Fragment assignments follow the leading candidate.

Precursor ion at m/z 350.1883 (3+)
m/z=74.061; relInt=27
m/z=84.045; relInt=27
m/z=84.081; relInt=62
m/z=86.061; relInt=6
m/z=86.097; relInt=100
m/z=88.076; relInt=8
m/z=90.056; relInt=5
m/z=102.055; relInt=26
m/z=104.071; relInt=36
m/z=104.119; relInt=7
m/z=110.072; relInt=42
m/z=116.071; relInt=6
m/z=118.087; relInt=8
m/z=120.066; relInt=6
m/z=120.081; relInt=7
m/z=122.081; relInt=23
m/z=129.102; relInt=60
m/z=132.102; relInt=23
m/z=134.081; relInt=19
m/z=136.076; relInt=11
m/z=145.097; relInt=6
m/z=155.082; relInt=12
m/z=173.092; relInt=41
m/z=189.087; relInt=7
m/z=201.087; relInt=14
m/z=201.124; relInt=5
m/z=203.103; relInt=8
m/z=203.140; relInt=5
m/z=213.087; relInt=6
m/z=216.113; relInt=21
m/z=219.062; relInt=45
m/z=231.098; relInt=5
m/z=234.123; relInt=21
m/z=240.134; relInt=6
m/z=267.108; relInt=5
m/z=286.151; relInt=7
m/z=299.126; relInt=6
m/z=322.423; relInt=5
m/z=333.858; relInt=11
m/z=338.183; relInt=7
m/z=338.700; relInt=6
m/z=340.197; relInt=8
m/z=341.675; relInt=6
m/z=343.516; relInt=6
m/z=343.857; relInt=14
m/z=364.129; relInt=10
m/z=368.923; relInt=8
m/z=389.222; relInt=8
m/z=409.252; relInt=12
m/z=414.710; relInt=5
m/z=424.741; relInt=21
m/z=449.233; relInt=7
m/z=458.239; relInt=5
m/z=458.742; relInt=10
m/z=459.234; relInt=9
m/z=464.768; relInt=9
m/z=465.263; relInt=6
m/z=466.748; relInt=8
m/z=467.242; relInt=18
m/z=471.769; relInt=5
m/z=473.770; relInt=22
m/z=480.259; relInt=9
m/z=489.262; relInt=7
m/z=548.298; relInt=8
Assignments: 74.061 [immonium T] | 84.045 [immonium E-H2O] | 84.081 [immonium K-NH3] | 86.097 [immonium L/I] | 102.055 [immonium E] | 110.072 [immonium H] | 132.102 [y1] | 173.092 [a2] | 201.087 [b2] | 203.140 [y2] | 338.700 [y6++] | 340.197 [y3] | 389.222 [y7++] | 414.710 [b8-H2O++] | 424.741 [y8++] | 459.234 [b9++] | 480.259 [y9-H2O++] | 489.262 [y9++] | 548.298 [y5]
Peptide: AEATKAHHAL
Estimated confidence: 0.99
Mods: none
Molecular formula: C45H73N15O14
Mass error: -2.9 ppm
Bond coverage: 8 of 9
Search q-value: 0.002
Protein: Rho guanine nucleotide exchange factor 5 (ARHGEF5, Q12774)
Residues: 1339-1348
Taxon: Homo sapiens
Order taken from the database: A6-H7

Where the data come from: Organism(s): Homo sapiens. Recorded for this sample: strain: HMy2.C1R transfected with HLA-B*40:02; material: B lymphoblastoid cells; extract: HLA class I-bound peptides (W6/32 immunoaffinity, acid elution). Protease digestion: not performed. Fragmentation by HCD; spectra measured on Q Exactive.